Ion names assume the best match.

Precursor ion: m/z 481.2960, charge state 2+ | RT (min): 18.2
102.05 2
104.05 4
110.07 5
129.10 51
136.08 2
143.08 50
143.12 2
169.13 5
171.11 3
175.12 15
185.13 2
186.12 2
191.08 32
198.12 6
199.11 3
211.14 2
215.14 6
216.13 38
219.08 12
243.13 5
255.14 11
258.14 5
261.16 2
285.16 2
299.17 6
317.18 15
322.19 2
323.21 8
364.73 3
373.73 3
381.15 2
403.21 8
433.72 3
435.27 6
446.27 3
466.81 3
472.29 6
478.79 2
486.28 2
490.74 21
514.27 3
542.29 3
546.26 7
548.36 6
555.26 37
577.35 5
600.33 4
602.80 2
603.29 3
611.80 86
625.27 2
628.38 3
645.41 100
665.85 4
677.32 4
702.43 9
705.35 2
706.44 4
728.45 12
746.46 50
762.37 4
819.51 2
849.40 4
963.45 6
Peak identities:
m/z 175.12: y1+ +R
m/z 322.19: y2+ +F
m/z 435.27: y3+ +I
m/z 548.36: y4+ +I
m/z 645.41: y5+ +P
m/z 323.21: y5++
m/z 746.46: y6+ +T
m/z 373.73: y6++
m/z 216.13: b2+ +SK
m/z 317.18: b3+ +T
m/z 628.38: y5-NH3+
m/z 728.45: y6-H2O+
m/z 364.73: y6-H2O++
m/z 198.12: b2-H2O+
m/z 199.11: b2-NH3+
m/z 299.17: b3-H2O+
m/z 472.29: prec-H2O++
Likeliest peptide: SKTPIIFR
Est. probability: 0.99
Other possibilities: nothing close
Formula: C45H76N12O11
Precursor error: +1.9 ppm
Intensity explained: 39%
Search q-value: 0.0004
Observed mass: 960.577 Da
Residues whose order the peaks leave open: S1-K2

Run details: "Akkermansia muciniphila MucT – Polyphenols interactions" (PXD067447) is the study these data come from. The sample originates from Akkermansia muciniphila ATCC BAA-835. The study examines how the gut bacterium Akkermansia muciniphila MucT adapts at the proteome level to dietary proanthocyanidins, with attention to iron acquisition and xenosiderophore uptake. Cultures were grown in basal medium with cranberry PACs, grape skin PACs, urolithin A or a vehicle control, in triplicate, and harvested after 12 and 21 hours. Proteolysis was carried out with trypsin. Instrument used: Orbitrap Exploris 480. Fragmentation used: HCD.